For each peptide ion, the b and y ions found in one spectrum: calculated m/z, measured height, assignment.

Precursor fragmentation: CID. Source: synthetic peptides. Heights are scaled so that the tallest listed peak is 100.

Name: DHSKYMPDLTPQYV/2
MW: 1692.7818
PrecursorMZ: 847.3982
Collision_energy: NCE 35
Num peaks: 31
253.093 5 b_2
281.150 2 y_2
340.125 3 b_3
409.208 4 y_3
430.192 1 b_7^2
468.220 3 b_4
506.261 75 y_4
544.247 1 b_9^2
594.771 2 b_10^2
607.309 29 y_5
631.283 8 b_5
643.298 2 b_11^2
707.327 23 b_12^2
720.393 5 y_6
721.355 3 y_12^2
762.324 74 b_6
788.859 67 b_13^2
789.885 31 y_13^2
835.420 2 y_7
859.377 3 b_7
932.472 79 y_8
974.404 12 b_8
1063.513 9 y_9
1087.488 37 b_9
1188.535 100 b_10
1226.576 4 y_10
1285.588 1 b_11
1354.671 4 y_11
1413.647 3 b_12
1441.703 10 y_12
1576.710 1 b_13

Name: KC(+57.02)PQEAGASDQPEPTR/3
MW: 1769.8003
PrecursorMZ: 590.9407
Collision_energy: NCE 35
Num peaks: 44
175.119 3 y_1
187.113 1 y_3^2
257.626 1 b_4^2
276.167 2 y_2
289.133 6 b_2
300.161 36 y_5^2
322.147 1 b_5^2
357.666 3 b_6^2
364.190 4 y_6^2
373.219 38 y_3
386.176 3 b_7^2
386.186 3 b_3
421.695 20 b_8^2
421.704 20 y_7^2
465.211 20 b_9^2
465.220 20 y_8^2
500.738 9 y_9^2
502.262 9 y_4
514.244 7 b_4
522.724 29 b_10^2
529.249 9 y_10^2
564.768 9 y_11^2
586.754 2 b_11^2
599.315 100 y_5
629.289 2 y_12^2
635.280 5 b_12^2
643.287 9 b_5
693.318 2 y_13^2
699.801 20 b_13^2
714.324 16 b_6
727.373 10 y_6
741.845 9 y_14^2
748.328 5 b_14^2
771.345 6 b_7
798.852 5 b_15^2
821.860 2 y_15^2
842.383 24 b_8
842.400 24 y_7
929.415 14 b_9
929.432 14 y_8
1000.469 1 y_9
1044.442 11 b_10
1057.491 3 y_10
1172.500 17 b_11

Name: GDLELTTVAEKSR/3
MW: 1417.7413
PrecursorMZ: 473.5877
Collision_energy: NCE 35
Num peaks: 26
173.056 4 b_2
175.119 1 y_1
195.627 1 y_3^2
260.148 1 y_4^2
262.151 1 y_2
286.140 6 b_3
295.666 2 y_5^2
345.201 2 y_6^2
390.246 1 y_3
395.725 5 y_7^2
415.182 7 b_4
446.248 24 y_8^2
502.790 100 y_9^2
519.289 1 y_4
528.266 5 b_5
567.312 35 y_10^2
590.326 1 y_5
623.854 27 y_11^2
629.314 1 b_6
681.367 1 y_12^2
689.394 1 y_6
730.362 1 b_7
790.442 1 y_7
829.430 1 b_8
900.467 1 b_9
1029.510 1 b_10

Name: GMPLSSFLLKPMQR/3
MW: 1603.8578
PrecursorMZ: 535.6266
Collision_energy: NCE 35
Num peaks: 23
175.119 1 y_1
189.069 3 b_2
266.139 1 y_4^2
286.122 1 b_3
303.178 1 y_2
330.187 1 y_5^2
386.729 1 y_6^2
399.206 1 b_4
434.218 1 y_3
486.238 1 b_5
516.805 1 y_8^2
531.271 1 y_4
560.321 1 y_9^2
573.270 1 b_6
586.331 1 b_11^2
603.837 3 y_10^2
660.379 3 y_11^2
708.905 100 y_12^2
720.339 1 b_7
774.425 1 y_13^2
833.423 1 b_8
946.507 1 b_9
1074.602 1 b_10

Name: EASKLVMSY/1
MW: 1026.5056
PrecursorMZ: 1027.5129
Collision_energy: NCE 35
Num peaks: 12
288.119 1 b_3
400.154 4 y_3
416.214 12 b_4
499.222 4 y_4
529.298 31 b_5
612.306 3 y_5
628.366 95 b_6
740.401 15 y_6
759.407 100 b_7
827.433 24 y_7
846.439 96 b_8
898.470 7 y_8

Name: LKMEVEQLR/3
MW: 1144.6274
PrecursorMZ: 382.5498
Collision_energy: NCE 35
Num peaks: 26
144.605 1 y_2^2
175.119 21 y_1
187.117 1 b_3^2
208.634 6 y_3^2
242.186 17 b_2
251.638 3 b_4^2
273.156 10 y_4^2
288.203 37 y_2
301.173 39 b_5^2
322.690 12 y_5^2
365.694 66 b_6^2
373.227 17 b_3
387.211 1 y_6^2
416.262 100 y_3
429.723 14 b_7^2
452.731 50 y_7^2
486.265 3 b_8^2
502.269 21 b_4
516.779 42 y_8^2
545.304 54 y_4
601.338 23 b_5
644.373 6 y_5
730.380 6 b_6
773.415 1 y_6
858.439 1 b_7
904.456 1 y_7

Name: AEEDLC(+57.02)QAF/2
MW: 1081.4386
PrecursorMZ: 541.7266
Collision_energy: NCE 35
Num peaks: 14
166.086 29 y_1
201.087 8 b_2
237.123 7 y_2
330.130 5 b_3
365.182 19 y_3
445.157 33 b_4
525.213 100 y_4
558.241 71 b_5
638.297 6 y_5
718.271 20 b_6
753.324 7 y_6
846.330 10 b_7
882.366 2 y_7
917.367 44 b_8